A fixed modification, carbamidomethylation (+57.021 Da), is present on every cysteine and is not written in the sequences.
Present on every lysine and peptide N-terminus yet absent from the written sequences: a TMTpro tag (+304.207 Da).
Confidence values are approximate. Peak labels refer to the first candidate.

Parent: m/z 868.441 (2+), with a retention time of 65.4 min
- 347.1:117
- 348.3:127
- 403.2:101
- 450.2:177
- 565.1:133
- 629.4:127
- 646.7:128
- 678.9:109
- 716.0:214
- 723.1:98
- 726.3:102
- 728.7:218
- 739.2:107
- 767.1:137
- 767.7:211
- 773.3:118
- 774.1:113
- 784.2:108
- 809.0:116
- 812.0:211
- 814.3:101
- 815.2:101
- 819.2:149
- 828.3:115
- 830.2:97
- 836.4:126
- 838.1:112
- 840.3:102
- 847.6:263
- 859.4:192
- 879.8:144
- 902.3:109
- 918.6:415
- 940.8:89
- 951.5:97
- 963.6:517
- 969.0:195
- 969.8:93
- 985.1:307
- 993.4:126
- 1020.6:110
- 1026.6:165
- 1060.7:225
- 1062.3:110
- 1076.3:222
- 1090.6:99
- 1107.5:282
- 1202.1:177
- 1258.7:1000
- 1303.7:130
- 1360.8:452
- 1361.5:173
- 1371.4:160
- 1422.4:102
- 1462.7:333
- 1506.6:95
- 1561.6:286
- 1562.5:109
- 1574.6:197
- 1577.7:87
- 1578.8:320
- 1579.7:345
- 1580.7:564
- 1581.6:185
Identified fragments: 403.2 y3, 629.4 y5, 1020.6 y8, 1303.7 y10, 1360.8 y11, 830.2 b5, 993.4 b6, 1107.5 b7, 1462.7 b10, 1561.6 b11, 726.3 y6-NH3, 1090.6 b7-NH3, 348.3 a1, 859.4 parent-H2O 2+, 1562.5 b11 isotope
Possible identities:
- AGPWNYNPEEVR (0.99)
Modified residues: only the fixed ones
Formula: C72[13C]7H115N19[15N]2O23
Matched intensity: 22%
Backbone bonds with an ion: 9 of 11
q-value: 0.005
Organism: Mus musculus
Residues the ladder does not order: P3-W4, P8-E9

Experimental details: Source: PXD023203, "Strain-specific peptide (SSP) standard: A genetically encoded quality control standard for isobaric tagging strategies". Source organism: Mus musculus. Experimental condition: material: liver; mixed channels: liver from 8 mouse strains (129S1/SvImJ, A/J, C57BL/6J, CAST/EiJ, NOD/ShiLtJ, NZO/HlLtJ, PWK/PhJ, WSB/EiJ). Cleavage enzyme: trypsin. The fragmentation method was CID, and the measurements were made on Orbitrap Eclipse. Low-resolution MS/MS; allow 0.5 m/z on fragment masses.